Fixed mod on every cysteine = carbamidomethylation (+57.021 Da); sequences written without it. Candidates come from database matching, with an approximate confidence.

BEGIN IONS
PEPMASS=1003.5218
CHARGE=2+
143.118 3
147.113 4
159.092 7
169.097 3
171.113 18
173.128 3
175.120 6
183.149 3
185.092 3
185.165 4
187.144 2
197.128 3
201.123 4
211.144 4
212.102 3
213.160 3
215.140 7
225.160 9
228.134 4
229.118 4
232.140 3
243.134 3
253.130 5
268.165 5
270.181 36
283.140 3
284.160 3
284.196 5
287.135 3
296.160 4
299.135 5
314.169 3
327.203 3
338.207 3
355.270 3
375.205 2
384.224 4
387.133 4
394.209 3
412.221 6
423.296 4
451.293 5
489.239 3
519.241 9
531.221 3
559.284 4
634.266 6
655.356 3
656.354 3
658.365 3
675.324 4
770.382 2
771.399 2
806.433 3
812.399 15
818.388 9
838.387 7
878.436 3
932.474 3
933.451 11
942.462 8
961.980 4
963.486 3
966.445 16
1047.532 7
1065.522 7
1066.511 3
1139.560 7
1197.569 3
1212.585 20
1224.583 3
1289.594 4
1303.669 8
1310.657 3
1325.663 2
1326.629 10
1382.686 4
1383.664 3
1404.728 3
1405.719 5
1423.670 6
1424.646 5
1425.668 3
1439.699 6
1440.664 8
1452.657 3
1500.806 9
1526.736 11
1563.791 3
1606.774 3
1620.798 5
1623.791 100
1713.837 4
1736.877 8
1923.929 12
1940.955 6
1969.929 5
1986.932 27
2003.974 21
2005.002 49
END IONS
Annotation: 175.120 is y1; 375.205 is y3; 489.239 is y4; 675.324 is y5; 838.387 is y6; 966.445 is y7; 1065.522 is y8; 1212.585 is y9; 1325.663 is y10; 1382.686 is y11; 1439.699 is y12; 1526.736 is y13; 1623.791 is y14; 812.399 is y14++; 1736.877 is y15; 171.113 is b2; 270.181 is b3; 1606.774 is y14-NH3; 1500.806 is b14-NH3; 143.118 is a2; 228.134 is internal GGI; 284.196 is internal AVL; 299.135 is internal PSGG; 412.221 is internal PSGGI; 559.284 is internal PSGGIF; 159.092 is Imm-W
Call: VAVLPSGGIFVQYWNEAR
Chance of being right: 0.99
Modifications: none
Intensity explained: 43%
Cleavages seen: 15 of 17

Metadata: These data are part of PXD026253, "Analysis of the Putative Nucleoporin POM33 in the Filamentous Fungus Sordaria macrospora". The sample was taken from Sordaria macrospora. The sample: material: mycelium; medium: biomalt maize medium (BMM), liquid; time: 3 days growth; extract: anti-TagRFP-T pulldown, in-gel tryptic digest. The peptides come from proteins digested with trypsin. The data come from Q Exactive HF. The peak lists were processed by MaxQuant, which moves fragments of known charge to their 1+ m/z.